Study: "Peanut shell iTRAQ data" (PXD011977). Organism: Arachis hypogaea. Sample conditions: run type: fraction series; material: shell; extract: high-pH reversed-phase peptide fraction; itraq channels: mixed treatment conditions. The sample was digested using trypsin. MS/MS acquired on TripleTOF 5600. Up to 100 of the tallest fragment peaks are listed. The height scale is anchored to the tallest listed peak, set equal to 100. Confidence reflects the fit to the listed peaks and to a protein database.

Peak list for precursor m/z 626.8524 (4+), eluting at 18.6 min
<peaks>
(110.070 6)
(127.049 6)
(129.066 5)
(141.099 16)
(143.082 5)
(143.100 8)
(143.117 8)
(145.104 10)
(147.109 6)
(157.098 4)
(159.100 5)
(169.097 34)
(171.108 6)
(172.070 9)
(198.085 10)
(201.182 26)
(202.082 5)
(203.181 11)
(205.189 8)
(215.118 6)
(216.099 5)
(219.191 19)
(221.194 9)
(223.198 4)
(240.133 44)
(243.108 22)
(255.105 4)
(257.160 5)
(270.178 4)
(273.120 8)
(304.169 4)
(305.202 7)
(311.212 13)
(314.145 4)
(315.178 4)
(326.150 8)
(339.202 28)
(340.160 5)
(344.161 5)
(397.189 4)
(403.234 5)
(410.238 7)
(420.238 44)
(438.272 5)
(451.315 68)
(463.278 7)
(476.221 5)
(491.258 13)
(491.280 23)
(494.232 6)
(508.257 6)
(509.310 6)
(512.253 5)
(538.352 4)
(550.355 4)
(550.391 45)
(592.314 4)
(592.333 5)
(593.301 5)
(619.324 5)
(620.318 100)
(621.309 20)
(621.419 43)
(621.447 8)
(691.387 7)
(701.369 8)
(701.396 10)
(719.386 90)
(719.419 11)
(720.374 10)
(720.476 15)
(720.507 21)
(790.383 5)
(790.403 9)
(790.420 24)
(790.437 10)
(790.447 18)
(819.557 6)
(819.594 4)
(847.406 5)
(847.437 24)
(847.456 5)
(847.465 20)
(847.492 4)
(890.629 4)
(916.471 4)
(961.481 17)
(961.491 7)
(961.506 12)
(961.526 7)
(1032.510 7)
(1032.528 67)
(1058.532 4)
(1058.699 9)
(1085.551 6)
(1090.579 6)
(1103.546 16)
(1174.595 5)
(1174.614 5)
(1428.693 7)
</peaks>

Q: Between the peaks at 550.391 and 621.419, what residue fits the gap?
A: The observed gap, 71.028, agrees with the residue mass of alanine (A), 71.037.

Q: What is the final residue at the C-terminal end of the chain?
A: Lysine, written K.

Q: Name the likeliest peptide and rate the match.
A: (itraq8)-DAEVAGNAAAGSGAPAAVVAVK(itraq8)
Reliability: confident

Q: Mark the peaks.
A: 451.32: y1, 550.39: y2, 621.42: y3, 311.21: y3 2+, 819.56: y5, 1058.70: y8, 420.24: b1, 491.28: b2, 620.32: b3, 719.39: b4, 790.42: b5, 847.46: b6, 961.49: b7, 1032.53: b8, 1103.55: b9, 1174.60: b10, 701.37: b4-H2O, 1085.55: b9-H2O, 1428.69: b14-H2O, 463.28: a2, 592.33: a3, 691.39: a4, 129.07: internal-AG, 143.08: internal-AA, 169.10: internal-AP, 172.07: internal-GN, 198.09: internal-AGS-H2O, 202.08: internal-GSG, 216.10: internal-AGS, 240.13: internal-APA, 243.11: internal-AGN, 270.18: internal-AVV, 273.12: internal-AGSG, 314.15: internal-AGNA, 339.20: internal-PAAV, 438.27: internal-PAAVV, 509.31: internal-PAAVVA

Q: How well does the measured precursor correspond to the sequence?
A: -2.0 ppm, based on a calculated m/z of 626.8537.

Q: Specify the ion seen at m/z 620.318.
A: m/z 620.318 is identified as b3, representing the first 3 residues (DAE), charge 1+.

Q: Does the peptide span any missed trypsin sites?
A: Zero.